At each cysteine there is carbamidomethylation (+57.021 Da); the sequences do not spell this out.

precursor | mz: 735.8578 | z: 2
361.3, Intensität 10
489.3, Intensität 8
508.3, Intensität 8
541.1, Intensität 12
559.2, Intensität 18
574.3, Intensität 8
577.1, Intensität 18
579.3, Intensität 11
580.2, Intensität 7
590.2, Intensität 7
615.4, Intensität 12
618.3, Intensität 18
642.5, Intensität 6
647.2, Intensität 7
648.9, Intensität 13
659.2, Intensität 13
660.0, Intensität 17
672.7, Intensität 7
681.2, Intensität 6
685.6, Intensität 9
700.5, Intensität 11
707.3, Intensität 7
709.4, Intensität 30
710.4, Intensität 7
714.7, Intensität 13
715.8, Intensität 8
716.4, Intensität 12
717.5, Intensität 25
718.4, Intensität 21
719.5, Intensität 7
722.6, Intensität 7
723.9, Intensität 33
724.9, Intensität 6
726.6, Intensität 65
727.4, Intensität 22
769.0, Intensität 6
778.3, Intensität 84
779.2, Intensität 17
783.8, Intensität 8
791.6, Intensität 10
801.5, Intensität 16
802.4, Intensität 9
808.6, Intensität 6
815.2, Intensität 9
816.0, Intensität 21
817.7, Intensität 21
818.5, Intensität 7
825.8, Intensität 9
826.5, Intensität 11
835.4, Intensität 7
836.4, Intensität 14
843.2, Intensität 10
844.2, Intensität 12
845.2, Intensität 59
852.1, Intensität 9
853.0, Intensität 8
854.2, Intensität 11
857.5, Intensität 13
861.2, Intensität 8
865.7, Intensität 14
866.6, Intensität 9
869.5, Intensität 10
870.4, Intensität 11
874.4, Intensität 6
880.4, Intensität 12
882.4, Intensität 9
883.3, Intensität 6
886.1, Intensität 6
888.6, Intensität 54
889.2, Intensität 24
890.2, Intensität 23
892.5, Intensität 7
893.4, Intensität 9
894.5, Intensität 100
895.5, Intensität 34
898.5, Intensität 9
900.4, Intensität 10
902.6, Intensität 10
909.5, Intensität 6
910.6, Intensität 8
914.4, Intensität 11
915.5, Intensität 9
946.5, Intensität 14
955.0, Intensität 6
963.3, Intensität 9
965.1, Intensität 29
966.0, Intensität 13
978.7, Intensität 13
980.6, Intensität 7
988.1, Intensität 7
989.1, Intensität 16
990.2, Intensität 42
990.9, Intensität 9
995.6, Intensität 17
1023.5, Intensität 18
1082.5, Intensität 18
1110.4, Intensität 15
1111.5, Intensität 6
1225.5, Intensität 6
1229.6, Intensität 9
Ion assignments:
  894.5 y(8)
  895.5 y(8) M+1
  577.1 b(6)
  559.2 b(6)-H2O
  1023.5 y(9)
  1110.4 b(11) or y(10)
  648.9 y(12)^2
  579.3 y(5)
  361.3 y(3) or b(4)
  963.3 b(10)
  508.3 y(4)
  892.5 b(9)
  874.4 b(9)-H2O
  1225.5 y(11)
Peptide call: SSADSEPAFAFTLK 0.99
Elemental formula: C66H99N15O23
Mass error: -1.9 ppm
Cleavages seen: 6 of 13
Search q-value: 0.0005

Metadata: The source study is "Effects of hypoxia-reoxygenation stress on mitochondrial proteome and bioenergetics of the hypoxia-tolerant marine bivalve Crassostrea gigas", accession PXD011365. Species sampled: Magallana gigas. Recorded for this sample: material: gill mitochondria; extract: phosphoprotein-enriched mitochondrial proteins. Digested with trypsin. Fragments were measured at unit resolution, so match them within 0.5 m/z.